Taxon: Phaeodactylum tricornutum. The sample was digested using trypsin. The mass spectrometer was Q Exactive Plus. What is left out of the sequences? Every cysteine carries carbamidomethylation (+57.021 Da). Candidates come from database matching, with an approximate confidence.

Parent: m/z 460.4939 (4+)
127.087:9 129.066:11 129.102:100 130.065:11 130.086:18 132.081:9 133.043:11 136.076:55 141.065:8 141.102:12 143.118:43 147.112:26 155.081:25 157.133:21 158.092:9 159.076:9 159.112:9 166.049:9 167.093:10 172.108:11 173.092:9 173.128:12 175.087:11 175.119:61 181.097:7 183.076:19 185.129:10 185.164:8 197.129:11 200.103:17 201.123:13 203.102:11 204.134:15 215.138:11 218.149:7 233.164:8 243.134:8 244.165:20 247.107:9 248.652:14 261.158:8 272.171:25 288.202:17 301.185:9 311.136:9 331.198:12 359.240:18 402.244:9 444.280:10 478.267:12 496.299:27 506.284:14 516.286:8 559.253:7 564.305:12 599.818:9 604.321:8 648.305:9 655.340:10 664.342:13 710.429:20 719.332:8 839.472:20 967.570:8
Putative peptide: AQQALEACKETIHALR (confident, 99%)
Modifications: only the fixed ones; Monoisotopic mass: 1837.9469 Da; Error: -0.2 ppm; Matched intensity: 30%; Protein match: Uncharacterized protein (PHATR_10319, B5Y4R1); Precursor neutral mass: 1837.946 Da; Residues the ladder does not order: A1-Q2, Q3-L5, T11-I12
Assigned peaks:
| m/z | ion |
|---|---|
| 133.043 | imm(C(cam)) |
| 158.092 | y1-NH3 |
| 172.108 | a2 |
| 175.119 | y1 |
| 183.076 | b2-NH3 |
| 200.103 | b2 |
| 248.652 | y4²⁺ |
| 288.202 | y2 |
| 311.136 | b3-NH3 |
| 359.240 | y3 |
| 496.299 | y4 |
| 564.305 | y9²⁺ |
| 599.818 | y10²⁺ |
| 655.340 | y11-H2O²⁺ |
| 664.342 | y11²⁺ |
| 710.429 | y6 |
| 839.472 | y7 |
| 967.570 | y8 |